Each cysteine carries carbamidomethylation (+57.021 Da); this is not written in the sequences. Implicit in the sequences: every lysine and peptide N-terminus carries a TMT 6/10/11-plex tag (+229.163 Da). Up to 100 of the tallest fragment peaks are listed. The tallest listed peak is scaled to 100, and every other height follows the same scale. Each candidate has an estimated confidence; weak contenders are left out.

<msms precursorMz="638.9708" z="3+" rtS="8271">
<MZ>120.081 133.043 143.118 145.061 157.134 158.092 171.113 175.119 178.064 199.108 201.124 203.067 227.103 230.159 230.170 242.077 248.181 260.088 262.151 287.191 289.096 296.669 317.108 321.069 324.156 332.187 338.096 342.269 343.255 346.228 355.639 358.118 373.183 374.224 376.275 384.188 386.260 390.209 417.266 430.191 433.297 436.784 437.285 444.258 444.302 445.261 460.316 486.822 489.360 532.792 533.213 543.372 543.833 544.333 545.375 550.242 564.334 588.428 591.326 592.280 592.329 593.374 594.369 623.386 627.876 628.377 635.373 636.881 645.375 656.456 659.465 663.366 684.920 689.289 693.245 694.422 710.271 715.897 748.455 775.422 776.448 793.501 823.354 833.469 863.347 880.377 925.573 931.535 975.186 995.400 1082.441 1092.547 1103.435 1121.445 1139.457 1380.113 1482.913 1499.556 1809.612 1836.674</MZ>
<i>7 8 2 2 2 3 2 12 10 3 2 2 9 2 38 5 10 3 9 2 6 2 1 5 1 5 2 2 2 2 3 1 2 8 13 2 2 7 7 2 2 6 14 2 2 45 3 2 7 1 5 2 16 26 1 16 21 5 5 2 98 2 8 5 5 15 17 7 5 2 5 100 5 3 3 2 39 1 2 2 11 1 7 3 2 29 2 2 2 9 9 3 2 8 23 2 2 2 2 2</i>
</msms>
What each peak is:
ion	m/z
b_5+	663.366
b_4+	592.329
b_3+	445.261
y_5+	710.271
intact tag	230.170
y_7+	880.377
y_10+	1139.457
a_4+	564.334
a_5+	635.373
y_4+	550.242
y_1+	175.119
b_6+	776.448
y_2+	262.151
y_9+	1082.441
y_8+	995.400
b_2+	374.224
imm C(cam)	133.043
y_10-H2O+	1121.445
y_3+	390.209
a_3+	417.266
imm F	120.081
y_6+	823.354
int(CQ)	289.096
int(GSD-H2O)	242.077
int(CC)	321.069
y_4-NH3+	533.213
b_10+	1092.547
b_7+	833.469
y_5++	355.639
y_5-NH3+	693.245
y_1-NH3+	158.092
int(GSD)	260.088
y_3-NH3+	373.183
int(GS)	145.061
a_6+	748.455
int(SD)	203.067
a_2+	346.228
y_7-NH3+	863.347
int(IG-CO)	143.118
int(IG)	171.113
b_1+	287.191
int(GSDG)	317.108
Proposed peptide: GSAFAIGSDGLCCQSR
Posterior probability: 99%
Alternatives: none in contention
Formula: C75[13C]4H128N23[15N]O27S2
Calculated monoisotopic mass: 1913.8927 Da
Intensity explained: 70%
Protein: ATP-dependent RNA helicase DDX1 (DDX1, Q92499)
Precursor neutral mass: 1913.891 Da
Order not fixed by the main ion series: none

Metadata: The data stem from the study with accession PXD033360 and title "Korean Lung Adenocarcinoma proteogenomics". The specimen is from Homo sapiens. The sample: material: lung tissue; clinical group: never-smoker lung adenocarcinoma without EGFR or ALK alteration; extract: tryptic peptides, high-pH reversed-phase fraction, global proteome; fraction: 19. The peptides come from proteins digested with trypsin. Spectra were recorded on Q Exactive using HCD fragmentation.